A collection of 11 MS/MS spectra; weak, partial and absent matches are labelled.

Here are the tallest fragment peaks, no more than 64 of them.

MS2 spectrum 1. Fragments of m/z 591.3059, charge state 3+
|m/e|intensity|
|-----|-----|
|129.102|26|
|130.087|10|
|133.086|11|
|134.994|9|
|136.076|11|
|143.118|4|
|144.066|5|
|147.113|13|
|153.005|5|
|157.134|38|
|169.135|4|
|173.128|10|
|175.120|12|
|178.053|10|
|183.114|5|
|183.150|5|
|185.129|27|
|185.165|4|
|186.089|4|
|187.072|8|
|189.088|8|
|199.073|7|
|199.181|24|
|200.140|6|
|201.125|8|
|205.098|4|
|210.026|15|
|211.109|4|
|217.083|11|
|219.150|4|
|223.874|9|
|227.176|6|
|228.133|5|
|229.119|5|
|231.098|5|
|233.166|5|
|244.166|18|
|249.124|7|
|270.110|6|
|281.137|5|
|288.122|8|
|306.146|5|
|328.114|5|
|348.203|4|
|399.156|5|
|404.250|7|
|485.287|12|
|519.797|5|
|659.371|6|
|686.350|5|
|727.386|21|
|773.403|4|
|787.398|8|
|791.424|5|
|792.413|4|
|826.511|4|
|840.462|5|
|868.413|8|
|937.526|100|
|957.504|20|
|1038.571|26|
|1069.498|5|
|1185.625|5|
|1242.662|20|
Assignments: 147.113: y1 +K, 404.250: y4 +GTV, 727.386: y6 +HW, 840.462: y7 +L, 937.526: y8 +P, 1038.571: y9 +T, 519.797: y9 2+, 1185.625: y10 +F, 1242.662: y11 +G, 686.350: y12 2+ +E, 185.129: b2 +IA, 129.102: y1-H2O, 130.087: y1-NH3, 157.134: a2, 173.128: internal-TV-CO, 183.114: internal-TV-H2O, 187.072: internal-AD, 189.088: internal-DT-CO, 199.073: internal-DT-H2O, 201.125: internal-TV, 205.098: internal-GF, 217.083: internal-DT, 231.098: internal-TE, 249.124: internal-FT, 306.146: internal-GFT, 348.203: internal-PLH
Candidate sequences:
* IADTEGFTPLHWGTVK (prob. 0.99)
Monoisotopic mass: 1770.8941 Da
Matched intensity: 57%
Bonds covered: 10 of 15
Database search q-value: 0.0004
Taxon: Saccharomyces cerevisiae

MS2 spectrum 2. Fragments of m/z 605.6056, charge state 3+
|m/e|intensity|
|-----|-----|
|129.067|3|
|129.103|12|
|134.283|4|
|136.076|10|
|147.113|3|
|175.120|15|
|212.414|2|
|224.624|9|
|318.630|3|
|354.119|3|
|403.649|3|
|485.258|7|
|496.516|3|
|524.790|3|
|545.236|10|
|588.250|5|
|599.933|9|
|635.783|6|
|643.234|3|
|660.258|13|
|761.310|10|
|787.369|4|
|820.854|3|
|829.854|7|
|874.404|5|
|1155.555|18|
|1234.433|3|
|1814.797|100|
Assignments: 175.120: y1 +R, 1155.555: y10, 635.783: y11 2+ +D, 829.854: y15 2+, 545.236: b5, 660.258: b6 +D, 761.310: b7 +T, 820.854: b15 2+, 485.258: y4-NH3, 874.404: y8-NH3, 643.234: b6-NH3, 599.933: precursor-NH3 3+, 1814.797: precursor, 136.076: imm Y
Candidate sequences:
* RGSEDDTYSSSQGNRR (prob. 0.90)
Monoisotopic mass: 1813.7939 Da
Matched intensity: 78%
Bonds covered: 5 of 15
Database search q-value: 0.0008
Taxon: Saccharomyces cerevisiae

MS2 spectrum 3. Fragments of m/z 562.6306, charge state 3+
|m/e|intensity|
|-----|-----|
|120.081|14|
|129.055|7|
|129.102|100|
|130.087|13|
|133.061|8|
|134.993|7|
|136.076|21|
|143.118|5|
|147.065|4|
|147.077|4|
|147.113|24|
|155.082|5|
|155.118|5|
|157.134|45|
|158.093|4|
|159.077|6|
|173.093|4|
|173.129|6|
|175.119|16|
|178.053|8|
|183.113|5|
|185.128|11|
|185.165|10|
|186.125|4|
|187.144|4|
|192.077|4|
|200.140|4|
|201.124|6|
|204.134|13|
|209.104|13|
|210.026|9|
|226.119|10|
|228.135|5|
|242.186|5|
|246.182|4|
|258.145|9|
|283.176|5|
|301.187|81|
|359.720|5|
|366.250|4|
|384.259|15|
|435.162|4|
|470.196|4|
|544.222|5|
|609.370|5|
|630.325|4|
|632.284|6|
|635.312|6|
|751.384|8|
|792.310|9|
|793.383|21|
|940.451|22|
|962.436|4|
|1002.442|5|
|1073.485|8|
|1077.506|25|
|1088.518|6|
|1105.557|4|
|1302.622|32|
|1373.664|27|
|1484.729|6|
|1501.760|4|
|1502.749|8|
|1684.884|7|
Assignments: 147.113: y1 +K, 204.134: y2 +G, 301.187: y3 +P, 630.325: y6 +NSQ, 793.383: y7 +Y, 940.451: y8 +F, 1077.506: y9 +H, 1302.622: y11 +PQ, 1373.664: y12 +A, 1501.760: y13 +K, 751.384: y13 2+, 185.128: b2 +AL, 384.259: b4 +KA, 609.370: b6 +PQ, 129.102: y1-H2O, 130.087: y1-NH3, 186.125: y2-H2O, 283.176: y3-H2O, 1484.729: y13-NH3, 366.250: b4-H2O, 157.134: a2, 155.082: internal-PG, 200.140: internal-KA, 226.119: internal-PQ, 242.186: internal-LK, 120.081: imm F, 136.076: imm Y
Candidate sequences:
* ALKAPQHFYNSQPGK (prob. 0.99)
Monoisotopic mass: 1684.8685 Da
Matched intensity: 69%
Bonds covered: 10 of 14
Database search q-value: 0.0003
Taxon: Saccharomyces cerevisiae

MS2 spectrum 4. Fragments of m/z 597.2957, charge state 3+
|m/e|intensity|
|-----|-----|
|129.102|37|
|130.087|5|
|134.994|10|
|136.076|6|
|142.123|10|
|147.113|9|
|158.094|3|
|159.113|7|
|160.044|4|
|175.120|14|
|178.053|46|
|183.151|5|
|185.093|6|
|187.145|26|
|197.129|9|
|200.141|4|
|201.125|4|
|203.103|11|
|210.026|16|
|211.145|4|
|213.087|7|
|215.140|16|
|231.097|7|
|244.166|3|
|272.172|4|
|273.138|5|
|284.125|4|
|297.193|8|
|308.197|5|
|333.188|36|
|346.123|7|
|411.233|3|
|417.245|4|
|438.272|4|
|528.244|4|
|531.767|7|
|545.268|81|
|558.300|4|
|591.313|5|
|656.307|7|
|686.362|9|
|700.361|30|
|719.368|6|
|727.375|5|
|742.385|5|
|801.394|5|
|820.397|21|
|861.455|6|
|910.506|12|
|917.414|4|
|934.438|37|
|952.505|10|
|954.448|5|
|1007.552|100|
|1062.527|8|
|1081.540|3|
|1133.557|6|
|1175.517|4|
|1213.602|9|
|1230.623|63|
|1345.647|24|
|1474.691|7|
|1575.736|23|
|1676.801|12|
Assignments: 175.120: y1 +R, 333.188: y3 +TG, 545.268: y5 +PD, 273.138: y5 2+, 820.397: y7 +FQ, 934.438: y8 +N, 1062.527: y9 +K, 531.767: y9 2+, 1133.557: y10 +A, 1230.623: y11 +P, 1345.647: y12 +D, 1474.691: y13 +E, 1575.736: y14 +T, 1676.801: y15 +T, 215.140: b2 +IT, 158.094: y1-NH3, 528.244: y5-NH3, 656.307: y6-NH3, 917.414: y8-NH3, 1213.602: y11-NH3, 197.129: b2-H2O, 187.145: a2, 185.093: internal-DP-CO, 200.141: internal-AK, 203.103: internal-TT, 213.087: internal-DP, 231.097: internal-TE, 284.125: internal-DPA, 297.193: internal-PAK, 346.123: internal-TED, 411.233: internal-PAKN, 558.300: internal-PAKNF, 686.362: internal-PAKNFQ
Candidate sequences:
* ITTEDPAKNFQPDTGR (prob. 0.99)
Monoisotopic mass: 1788.8642 Da
Matched intensity: 56%
Bonds covered: 12 of 15
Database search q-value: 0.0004
Taxon: Saccharomyces cerevisiae

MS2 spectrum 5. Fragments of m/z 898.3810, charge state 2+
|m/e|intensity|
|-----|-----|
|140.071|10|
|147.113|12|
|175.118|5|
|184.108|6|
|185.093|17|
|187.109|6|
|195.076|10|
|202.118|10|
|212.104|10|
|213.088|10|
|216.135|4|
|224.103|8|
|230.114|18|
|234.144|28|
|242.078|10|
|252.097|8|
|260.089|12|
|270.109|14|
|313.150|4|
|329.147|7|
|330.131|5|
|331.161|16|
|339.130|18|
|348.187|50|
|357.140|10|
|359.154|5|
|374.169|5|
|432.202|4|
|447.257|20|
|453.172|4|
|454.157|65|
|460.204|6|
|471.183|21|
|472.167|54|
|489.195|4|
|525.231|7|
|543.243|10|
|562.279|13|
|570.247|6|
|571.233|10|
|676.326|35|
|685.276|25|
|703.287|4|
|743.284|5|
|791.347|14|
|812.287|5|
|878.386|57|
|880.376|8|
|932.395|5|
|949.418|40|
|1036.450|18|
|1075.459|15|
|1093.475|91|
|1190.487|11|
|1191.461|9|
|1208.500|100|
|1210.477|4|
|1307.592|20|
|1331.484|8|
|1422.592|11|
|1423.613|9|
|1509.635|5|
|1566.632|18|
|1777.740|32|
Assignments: 147.113: y1 +K, 234.144: y2 +S, 348.187: y3 +N, 447.257: y4 +V, 562.279: y5 +D, 676.326: y6 +N, 791.347: y7 +D, 878.386: y8 +S, 949.418: y9 +A, 1036.450: y10 +S, 1093.475: y11 +G, 1208.500: y12 +D, 1307.592: y13 +V, 1422.592: y14 +D, 1509.635: y15 +S, 1566.632: y16 +G, 230.114: b2 +QT, 374.169: b4 +GS, 489.195: b5 +D, 703.287: b7 +VD, 216.135: y2-H2O, 331.161: y3-NH3, 932.395: y9-NH3, 1075.459: y11-H2O, 1190.487: y12-H2O, 1191.461: y12-NH3, 212.104: b2-H2O, 213.088: b2-NH3, 270.109: b3-NH3, 357.140: b4-NH3, 471.183: b5-H2O, 472.167: b5-NH3, 570.247: b6-H2O, 571.233: b6-NH3, 685.276: b7-H2O, 743.284: b8-NH3, 1331.484: b14-H2O, 202.118: a2, 242.078: internal-GSD-H2O, 260.089: internal-GSD, 329.147: internal-NDV, 330.131: internal-DVD, 359.154: internal-GSDV
Candidate sequences:
* QTGSDVDGSASDNDVNSK (prob. 0.99)
Monoisotopic mass: 1794.7504 Da
Matched intensity: 77%
Bonds covered: 16 of 17
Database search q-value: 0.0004
Taxon: Saccharomyces cerevisiae

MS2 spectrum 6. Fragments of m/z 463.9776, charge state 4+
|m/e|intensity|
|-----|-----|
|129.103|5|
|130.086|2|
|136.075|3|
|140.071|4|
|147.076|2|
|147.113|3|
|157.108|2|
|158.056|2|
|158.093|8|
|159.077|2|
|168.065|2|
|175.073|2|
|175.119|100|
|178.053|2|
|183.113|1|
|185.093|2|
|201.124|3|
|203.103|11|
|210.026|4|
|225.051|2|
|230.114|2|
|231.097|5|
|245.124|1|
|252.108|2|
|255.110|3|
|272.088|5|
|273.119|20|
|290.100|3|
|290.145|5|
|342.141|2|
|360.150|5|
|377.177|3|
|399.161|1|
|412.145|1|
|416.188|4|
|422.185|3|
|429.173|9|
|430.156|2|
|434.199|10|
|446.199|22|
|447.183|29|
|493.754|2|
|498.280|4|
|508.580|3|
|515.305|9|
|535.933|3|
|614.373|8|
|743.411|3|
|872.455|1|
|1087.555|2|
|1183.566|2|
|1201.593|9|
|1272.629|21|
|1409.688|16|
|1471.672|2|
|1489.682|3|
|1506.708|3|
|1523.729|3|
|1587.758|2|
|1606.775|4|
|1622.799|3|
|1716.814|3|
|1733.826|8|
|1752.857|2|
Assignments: 175.119: y1 +R, 515.305: y4 +PSR, 614.373: y5 +V, 743.411: y6 +E, 872.455: y7 +E, 493.754: y8 2+ +N, 1087.555: y9 +T, 1201.593: y10 +N, 1272.629: y11 +A, 1409.688: y12 +H, 1523.729: y13 +N, 508.580: y13 3+, 1622.799: y14 +V, 231.097: b2 +TE, 434.199: b8 2+, 157.108: y1-H2O, 158.093: y1-NH3, 498.280: y4-NH3, 1506.708: y13-NH3, 1733.826: y15-H2O, 203.103: a2, 185.093: internal-PS, 252.108: internal-NH
Candidate sequences:
* TEVNHANTNEEVPSRR (prob. 0.99)
Monoisotopic mass: 1851.8824 Da
Matched intensity: 57%
Bonds covered: 12 of 15
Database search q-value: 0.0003
Taxon: Saccharomyces cerevisiae

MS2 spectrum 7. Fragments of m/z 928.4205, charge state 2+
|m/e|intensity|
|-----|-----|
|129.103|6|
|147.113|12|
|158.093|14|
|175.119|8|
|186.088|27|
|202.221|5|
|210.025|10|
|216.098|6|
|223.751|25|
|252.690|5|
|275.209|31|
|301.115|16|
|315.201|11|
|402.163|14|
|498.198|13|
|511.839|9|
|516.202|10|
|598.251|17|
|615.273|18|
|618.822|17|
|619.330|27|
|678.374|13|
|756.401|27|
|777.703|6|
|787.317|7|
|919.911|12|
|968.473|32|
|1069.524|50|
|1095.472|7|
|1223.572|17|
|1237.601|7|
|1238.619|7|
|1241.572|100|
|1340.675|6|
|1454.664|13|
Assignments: 147.113: y1 +K, 275.209: y2 +K, 619.330: y5 +TQD, 756.401: y6 +H, 968.473: y8 +PD, 1069.524: y9 +T, 1241.572: y11 +GD, 1454.664: y13 +NV, 186.088: b2 +NA, 301.115: b3 +D, 402.163: b4 +T, 516.202: b5 +N, 615.273: b6 +V, 787.317: b8 +GD, 129.103: y1-H2O, 1223.572: y11-H2O, 498.198: b5-H2O, 598.251: b6-NH3, 158.093: a2, 919.911: precursor-NH3 2+, 216.098: internal-TN
Candidate sequences:
* NADTNVGDTPDHTQDKK (prob. 0.99)
Monoisotopic mass: 1854.8344 Da
Matched intensity: 77%
Bonds covered: 11 of 16
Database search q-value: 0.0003
Taxon: Saccharomyces cerevisiae

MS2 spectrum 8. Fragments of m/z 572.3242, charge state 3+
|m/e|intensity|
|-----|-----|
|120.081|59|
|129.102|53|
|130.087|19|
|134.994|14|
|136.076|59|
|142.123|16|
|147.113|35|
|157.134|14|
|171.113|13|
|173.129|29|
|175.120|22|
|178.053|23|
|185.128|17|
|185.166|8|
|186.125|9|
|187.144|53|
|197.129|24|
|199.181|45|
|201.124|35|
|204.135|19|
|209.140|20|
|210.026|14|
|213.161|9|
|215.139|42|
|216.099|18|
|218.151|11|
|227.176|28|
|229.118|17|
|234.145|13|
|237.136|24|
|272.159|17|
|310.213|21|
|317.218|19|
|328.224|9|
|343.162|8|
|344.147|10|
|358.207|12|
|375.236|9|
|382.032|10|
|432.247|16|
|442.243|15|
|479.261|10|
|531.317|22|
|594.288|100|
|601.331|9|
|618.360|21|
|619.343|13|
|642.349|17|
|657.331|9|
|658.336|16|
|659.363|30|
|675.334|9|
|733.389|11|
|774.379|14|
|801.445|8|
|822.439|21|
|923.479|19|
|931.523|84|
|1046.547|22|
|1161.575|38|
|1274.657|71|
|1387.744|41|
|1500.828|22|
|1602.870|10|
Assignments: 147.113: y1 +K, 234.145: y2 +S, 619.343: y6, 931.523: y9 +PSK, 1046.547: y10 +D, 1161.575: y11 +D, 1274.657: y12 +I, 1387.744: y13 +I, 1500.828: y14 +L, 801.445: y15 2+ +T, 215.139: b2 +IT, 328.224: b3 +L, 129.102: y1-H2O, 130.087: y1-NH3, 601.331: y6-H2O, 197.129: b2-H2O, 310.213: b3-H2O, 187.144: a2, 344.147: internal-IDD
Candidate sequences:
* ITLIIDDPSKGQSLSK (prob. 0.99)
Monoisotopic mass: 1713.9513 Da
Matched intensity: 39%
Bonds covered: 10 of 15
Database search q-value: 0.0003
Taxon: Saccharomyces cerevisiae

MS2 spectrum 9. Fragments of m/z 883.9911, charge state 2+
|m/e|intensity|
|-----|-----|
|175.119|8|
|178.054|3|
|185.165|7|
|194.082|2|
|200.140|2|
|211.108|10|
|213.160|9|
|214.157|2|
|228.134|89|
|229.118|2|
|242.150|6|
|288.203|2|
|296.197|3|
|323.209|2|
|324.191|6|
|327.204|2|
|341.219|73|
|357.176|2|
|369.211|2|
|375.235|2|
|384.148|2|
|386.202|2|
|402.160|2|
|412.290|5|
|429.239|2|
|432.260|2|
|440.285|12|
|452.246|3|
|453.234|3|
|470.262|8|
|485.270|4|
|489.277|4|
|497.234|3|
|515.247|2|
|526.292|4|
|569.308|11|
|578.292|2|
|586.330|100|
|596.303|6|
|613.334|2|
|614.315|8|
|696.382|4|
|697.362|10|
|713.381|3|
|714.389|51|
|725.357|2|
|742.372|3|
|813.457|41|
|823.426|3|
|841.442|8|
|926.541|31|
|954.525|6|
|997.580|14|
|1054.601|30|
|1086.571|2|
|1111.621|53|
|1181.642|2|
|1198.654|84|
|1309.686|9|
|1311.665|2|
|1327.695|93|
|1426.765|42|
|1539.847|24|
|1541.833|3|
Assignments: -
Candidate sequences: no peptide assigned

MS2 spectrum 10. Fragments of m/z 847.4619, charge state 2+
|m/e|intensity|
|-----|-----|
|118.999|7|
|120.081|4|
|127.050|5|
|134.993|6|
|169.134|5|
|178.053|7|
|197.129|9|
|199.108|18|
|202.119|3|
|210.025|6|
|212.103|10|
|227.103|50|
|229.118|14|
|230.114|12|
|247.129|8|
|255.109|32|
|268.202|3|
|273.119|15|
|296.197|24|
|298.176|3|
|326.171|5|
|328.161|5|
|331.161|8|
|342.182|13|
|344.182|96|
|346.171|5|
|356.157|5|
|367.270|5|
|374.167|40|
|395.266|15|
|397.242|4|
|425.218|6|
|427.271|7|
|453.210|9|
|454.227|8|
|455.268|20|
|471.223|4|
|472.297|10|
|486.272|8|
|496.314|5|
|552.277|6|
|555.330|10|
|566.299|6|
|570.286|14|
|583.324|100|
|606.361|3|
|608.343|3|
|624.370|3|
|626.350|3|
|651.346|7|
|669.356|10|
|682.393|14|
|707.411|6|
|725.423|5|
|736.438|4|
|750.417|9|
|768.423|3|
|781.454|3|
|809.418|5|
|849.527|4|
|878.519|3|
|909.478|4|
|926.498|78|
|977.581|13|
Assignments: -
Candidate sequences: unidentified

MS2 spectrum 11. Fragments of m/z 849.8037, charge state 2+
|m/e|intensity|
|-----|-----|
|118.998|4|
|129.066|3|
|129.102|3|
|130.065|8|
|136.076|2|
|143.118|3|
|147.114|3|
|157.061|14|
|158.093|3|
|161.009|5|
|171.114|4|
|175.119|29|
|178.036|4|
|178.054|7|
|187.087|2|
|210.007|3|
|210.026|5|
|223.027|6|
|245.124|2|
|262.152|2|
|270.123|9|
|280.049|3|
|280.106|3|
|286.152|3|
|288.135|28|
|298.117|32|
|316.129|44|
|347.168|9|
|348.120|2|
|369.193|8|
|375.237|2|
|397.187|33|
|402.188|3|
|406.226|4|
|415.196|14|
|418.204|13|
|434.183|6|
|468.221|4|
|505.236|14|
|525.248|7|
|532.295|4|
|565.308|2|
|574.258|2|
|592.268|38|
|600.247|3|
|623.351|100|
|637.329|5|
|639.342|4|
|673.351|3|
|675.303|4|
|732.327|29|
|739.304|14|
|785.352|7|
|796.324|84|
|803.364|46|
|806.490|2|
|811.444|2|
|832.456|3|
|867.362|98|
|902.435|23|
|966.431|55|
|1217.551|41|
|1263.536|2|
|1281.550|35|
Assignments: -
Candidate sequences: no reliable match

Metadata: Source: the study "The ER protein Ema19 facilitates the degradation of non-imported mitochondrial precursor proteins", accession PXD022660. Organisms in this study: Chlamydomonas reinhardtii and Saccharomyces cerevisiae. Yeast grown in full glucose medium, glass-bead lysis, GFP-Trap pull-down, on-bead trypsin digest, C18 stage tips; 30 cm C18 column, 90 min gradient, Q Exactive HF, data-dependent top15 HCD. Protease for the digest: trypsin. Which instrument? Q Exactive HF. Note that fragments of known charge are reported as if singly charged.